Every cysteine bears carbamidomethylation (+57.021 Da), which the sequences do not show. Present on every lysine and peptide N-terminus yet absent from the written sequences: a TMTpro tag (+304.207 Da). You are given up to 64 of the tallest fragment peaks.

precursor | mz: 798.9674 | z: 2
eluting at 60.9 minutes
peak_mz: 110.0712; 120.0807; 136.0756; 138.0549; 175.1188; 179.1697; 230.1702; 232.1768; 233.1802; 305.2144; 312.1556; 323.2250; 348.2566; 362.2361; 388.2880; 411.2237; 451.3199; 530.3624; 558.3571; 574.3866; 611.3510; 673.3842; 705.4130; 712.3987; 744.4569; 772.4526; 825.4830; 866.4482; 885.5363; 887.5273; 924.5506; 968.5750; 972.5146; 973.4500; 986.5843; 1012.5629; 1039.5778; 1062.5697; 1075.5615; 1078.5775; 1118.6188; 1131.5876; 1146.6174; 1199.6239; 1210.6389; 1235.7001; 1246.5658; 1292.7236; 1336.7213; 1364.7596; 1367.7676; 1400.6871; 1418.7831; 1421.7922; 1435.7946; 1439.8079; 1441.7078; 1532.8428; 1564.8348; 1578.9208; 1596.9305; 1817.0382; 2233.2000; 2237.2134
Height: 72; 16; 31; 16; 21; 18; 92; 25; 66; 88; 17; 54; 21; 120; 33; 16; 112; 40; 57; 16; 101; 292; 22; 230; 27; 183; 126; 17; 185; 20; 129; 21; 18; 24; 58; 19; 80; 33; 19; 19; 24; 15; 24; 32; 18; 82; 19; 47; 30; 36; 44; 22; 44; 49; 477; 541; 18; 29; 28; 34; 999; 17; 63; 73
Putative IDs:
- GPVDVITCK (prob. 99%)
Mods: only the fixed ones; Chemical formula: C58[13C]14H123N13[15N]4O20S; Explained intensity: 57%; Cleavages seen: 7 of 8; Protein match: Plexin C1 (Plxnc1, A0A8I5ZKT8); Neutral mass: 1595.920 Da; Order taken from the database: P2-V3
Annotated peaks: {"305.21": "intact tag", "312.16": "int(PVD)", "362.24": "b1", "411.22": "int(PVDV)", "451.32": "y1", "530.36": "a3", "558.36": "b3", "611.35": "y2", "673.38": "b4", "712.40": "y3", "744.46": "a5", "772.45": "b5", "825.48": "y4", "885.54": "b6", "924.55": "y5", "968.58": "b7-H2O", "986.58": "b7", "1039.58": "y6", "1118.62": "a8", "1146.62": "b8", "1235.70": "y8", "1596.93": "p"}

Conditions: Species: Rattus norvegicus. The sample: material: hippocampus; time: aged (70 weeks old at start); tmt mix: ethanol gavage and water gavage rats; fraction: 6. The protein sample was treated with trypsin for digestion. Measured on Q Exactive HF.